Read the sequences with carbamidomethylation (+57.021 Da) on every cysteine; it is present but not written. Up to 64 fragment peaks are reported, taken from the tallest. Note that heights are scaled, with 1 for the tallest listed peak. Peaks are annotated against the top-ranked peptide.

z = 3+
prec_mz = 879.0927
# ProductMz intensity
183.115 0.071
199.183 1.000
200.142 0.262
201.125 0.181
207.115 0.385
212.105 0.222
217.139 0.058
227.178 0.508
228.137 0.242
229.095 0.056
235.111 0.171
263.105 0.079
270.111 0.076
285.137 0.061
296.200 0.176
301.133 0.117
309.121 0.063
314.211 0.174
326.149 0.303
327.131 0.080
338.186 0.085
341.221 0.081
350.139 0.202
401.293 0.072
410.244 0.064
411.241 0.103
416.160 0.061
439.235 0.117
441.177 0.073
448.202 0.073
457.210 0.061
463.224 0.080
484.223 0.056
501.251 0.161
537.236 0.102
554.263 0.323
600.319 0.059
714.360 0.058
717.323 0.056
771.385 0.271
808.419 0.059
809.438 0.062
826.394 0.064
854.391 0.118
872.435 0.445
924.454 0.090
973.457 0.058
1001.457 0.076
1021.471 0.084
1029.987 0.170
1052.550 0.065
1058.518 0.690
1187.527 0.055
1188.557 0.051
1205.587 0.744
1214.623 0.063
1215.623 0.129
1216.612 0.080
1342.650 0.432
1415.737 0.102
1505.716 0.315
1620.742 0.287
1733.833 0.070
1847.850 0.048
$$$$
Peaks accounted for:
338.186,y2 +YR
501.251,y3 +Y
600.319,y4 +V
714.360,y5 +N
771.385,y6 +G
872.435,y7 +T
1058.518,y8 +W
1205.587,y9 +F
1342.650,y10 +H
1505.716,y11 +Y
1620.742,y12 +D
1733.833,y13 +L
1029.987,y16^2 +PNN
227.178,b2 +IL
314.211,b3 +S
484.223,y3-NH3
1188.557,y9-NH3
1021.471,y16-NH3^2
296.200,b3-H2O
199.183,a2
183.115,internal-LS-H2O
200.142,internal-NL-CO
201.125,internal-LS
207.115,internal-SF-CO
212.105,internal-PN
228.137,internal-NL
229.095,internal-NN
235.111,internal-SF
263.105,internal-FD
285.137,internal-HF
301.133,internal-YH
326.149,internal-PNN
327.131,internal-DPN
350.139,internal-SFD
416.160,internal-DYH
439.235,internal-PNNL
441.177,internal-DPNN
448.202,internal-YHF
457.210,internal-NNLD
463.224,internal-LSFD
554.263,internal-PNNLD
717.323,internal-PNNLDY
Suggested sequence: ILSFDPNNLDYHFWTGNVYYR at M+1 (90%)
Mods: none
Elemental formula: C125H168N30O34
Intensity explained: 84%
Cleavages seen: 15 of 20
Order taken from the database: F4-D5, P6-N8, Y20-R21

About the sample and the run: organism=Borreliella burgdorferi.